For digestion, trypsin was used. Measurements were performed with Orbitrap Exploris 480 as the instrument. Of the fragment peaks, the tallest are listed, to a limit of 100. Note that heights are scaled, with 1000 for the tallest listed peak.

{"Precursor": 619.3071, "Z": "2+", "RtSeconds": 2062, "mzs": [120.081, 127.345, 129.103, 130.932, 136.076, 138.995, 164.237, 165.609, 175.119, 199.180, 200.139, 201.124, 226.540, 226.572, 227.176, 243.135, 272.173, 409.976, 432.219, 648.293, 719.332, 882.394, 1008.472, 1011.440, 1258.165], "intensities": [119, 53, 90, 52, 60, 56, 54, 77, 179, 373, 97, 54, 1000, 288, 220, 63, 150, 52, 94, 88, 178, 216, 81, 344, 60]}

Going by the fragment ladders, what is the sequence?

For the precursor at m/z 619.3071 in charge state 2+, the neutral mass is 1236.600 Da.

y fragments, read from the C-terminus, starting with one water and one proton (19.018):
y1 175.119: +156.101 = R
y3 432.219: +257.100 = possibly A + W, or C(+57.02) + P, or E + Q
y5 648.293: +216.074 = possibly D + T, or E + S
y6 719.332: +71.039 = A
y7 882.394: +163.062 = Y
y8 1011.440: +129.046 = E
Going from the last y ion to the whole peptide (MH+): 226.17 = possibly L/I + L/I

Partial sequence: [226.17]EYA[216.074][257.100]R.

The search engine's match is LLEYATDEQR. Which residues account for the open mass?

226.17: LL, 226.168 by calculation
216.074: TD, 216.075 by calculation
257.100: EQ, 257.101 by calculation
Total: 1236.599 Da calculated, 1236.600 Da from the precursor.

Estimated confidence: high, 99%
Peak annotations:
* 136.076 = imm(Y)
* 175.119 = y1
* 199.180 = a2
* 227.176 = b2
* 243.135 = int(LE)
* 432.219 = y3
* 648.293 = y5
* 719.332 = y6
* 882.394 = y7
* 1011.440 = y8